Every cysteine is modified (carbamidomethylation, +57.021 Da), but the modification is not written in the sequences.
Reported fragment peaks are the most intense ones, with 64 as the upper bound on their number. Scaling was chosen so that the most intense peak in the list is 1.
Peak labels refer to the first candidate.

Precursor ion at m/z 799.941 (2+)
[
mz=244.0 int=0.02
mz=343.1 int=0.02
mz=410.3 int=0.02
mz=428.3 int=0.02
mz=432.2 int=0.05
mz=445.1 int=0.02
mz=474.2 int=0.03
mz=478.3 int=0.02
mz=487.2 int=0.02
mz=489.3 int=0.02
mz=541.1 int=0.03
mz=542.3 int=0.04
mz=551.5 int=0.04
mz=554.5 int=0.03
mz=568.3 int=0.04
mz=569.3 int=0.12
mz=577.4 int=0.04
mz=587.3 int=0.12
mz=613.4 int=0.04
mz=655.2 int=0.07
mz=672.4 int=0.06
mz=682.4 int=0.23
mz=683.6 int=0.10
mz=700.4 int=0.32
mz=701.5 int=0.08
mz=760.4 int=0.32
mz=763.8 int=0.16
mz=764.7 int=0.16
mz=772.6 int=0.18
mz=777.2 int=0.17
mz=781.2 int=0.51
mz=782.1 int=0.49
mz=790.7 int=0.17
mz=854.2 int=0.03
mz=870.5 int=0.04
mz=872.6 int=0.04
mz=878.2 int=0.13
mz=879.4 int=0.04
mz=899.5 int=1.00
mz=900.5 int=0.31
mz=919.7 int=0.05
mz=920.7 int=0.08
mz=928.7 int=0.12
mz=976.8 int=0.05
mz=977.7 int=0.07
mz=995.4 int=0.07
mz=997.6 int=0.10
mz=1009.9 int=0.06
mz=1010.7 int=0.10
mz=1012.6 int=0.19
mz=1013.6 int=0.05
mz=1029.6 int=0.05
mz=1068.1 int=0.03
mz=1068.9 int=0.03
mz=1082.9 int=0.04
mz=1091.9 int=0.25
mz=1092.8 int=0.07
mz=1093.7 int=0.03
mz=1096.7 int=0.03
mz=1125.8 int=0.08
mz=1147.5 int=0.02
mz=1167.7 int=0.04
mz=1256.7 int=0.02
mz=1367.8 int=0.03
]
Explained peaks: y4 at 432.2, b5 at 474.2, b6-H2O at 569.3, b6 at 587.3, y6-NH3 at 613.4, a7 at 672.4, b7-H2O at 682.4, b7-H2O isotope at 683.6, b7 at 700.4, b7 isotope at 701.5, y9 at 899.5, y9 isotope at 900.5, y10 at 1012.6, y10 isotope at 1013.6, y11 at 1125.8, b12 at 1167.7, b14 at 1367.8
Assignment: LSGTDLLPGDVVSIGR (prob. 90%)
Molecular formula: C69H119N19O24
Monoisotopic mass: 1597.8675 Da
Share of listed intensity explained: 41%
Bond coverage: 5 of 15
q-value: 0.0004
Neutral mass: 1597.867 Da
Order not shown by the fragments: L1-D5, P8-V12, S13-I14, G15-R16

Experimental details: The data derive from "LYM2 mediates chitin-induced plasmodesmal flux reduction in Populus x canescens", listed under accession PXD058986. The biological material was derived from Populus tremula x Populus alba. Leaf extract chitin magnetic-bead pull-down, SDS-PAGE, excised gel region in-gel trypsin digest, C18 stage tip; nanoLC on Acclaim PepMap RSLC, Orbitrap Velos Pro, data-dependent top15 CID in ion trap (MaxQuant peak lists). Experimental condition: strain: INRA 717-1B4; material: leaf; extract: chitin bead affinity pull-down, SDS-PAGE gel slice in-gel tryptic digest. The sample was digested using trypsin. MS instrument: LTQ Orbitrap Velos. Expect fragment mass errors of up to 0.5 m/z.